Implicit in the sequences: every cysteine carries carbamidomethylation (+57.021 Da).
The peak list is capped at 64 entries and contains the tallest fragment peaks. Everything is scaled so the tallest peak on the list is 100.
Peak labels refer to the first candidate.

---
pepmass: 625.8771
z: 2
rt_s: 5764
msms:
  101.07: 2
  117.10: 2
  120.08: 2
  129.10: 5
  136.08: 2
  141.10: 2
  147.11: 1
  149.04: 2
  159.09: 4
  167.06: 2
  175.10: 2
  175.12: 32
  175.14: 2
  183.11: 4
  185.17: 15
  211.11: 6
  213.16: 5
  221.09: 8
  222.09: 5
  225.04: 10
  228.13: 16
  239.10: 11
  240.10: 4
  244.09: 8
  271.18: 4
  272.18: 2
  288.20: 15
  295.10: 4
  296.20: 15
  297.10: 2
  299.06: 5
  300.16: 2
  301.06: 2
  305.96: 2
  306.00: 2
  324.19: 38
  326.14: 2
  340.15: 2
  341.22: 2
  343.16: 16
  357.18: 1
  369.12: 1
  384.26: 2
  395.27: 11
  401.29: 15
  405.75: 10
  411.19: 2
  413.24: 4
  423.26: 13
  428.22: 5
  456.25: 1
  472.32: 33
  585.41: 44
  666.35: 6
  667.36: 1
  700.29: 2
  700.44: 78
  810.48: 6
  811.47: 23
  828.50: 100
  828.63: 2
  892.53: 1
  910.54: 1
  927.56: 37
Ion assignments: y7 828.50 | y6 700.44 | y5 585.41 | b3 324.19 | y8 927.56 | y4 472.32 | y1 175.12 | y7-17 811.47 | int(VQD) 343.16 | int(VQ) 228.13 | y3 401.29 | y2 288.20 | a3 296.20 | int(VI-28) 185.17 | b4 423.26 | a4 395.27 | y7-18(2+) 405.75 | int(QD) 244.09 | b6 666.35 | y7-18 810.48 | b2 211.11 | int(VI) 213.16 | int(QDIA) 428.22 | y2-17 271.18 | int(DIAL) 413.24 | a2 183.11 | int(DIA) 300.16 | y3-17 384.26 | int(IVQ) 341.22 | imm. Q 101.07 | int(IVQD) 456.25 | y8-17 910.54 | int(QDI) 357.18
Peptide candidates:
1. (pyro)-QVIVQDIALIR | about even
2. (pyro)-QVIVQDIAIIR | about even
Neutral mass: 1249.740 Da

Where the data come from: This one is from Clostridioides difficile 630. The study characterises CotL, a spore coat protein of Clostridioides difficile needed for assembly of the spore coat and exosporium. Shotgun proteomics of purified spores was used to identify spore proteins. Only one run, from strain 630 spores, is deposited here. Conditions of this sample: strain: 630; material: spores; extract: total spore proteins, urea 8 M. Peptides were produced with trypsin as the protease. Which instrument and fragmentation? Q Exactive HF and HCD.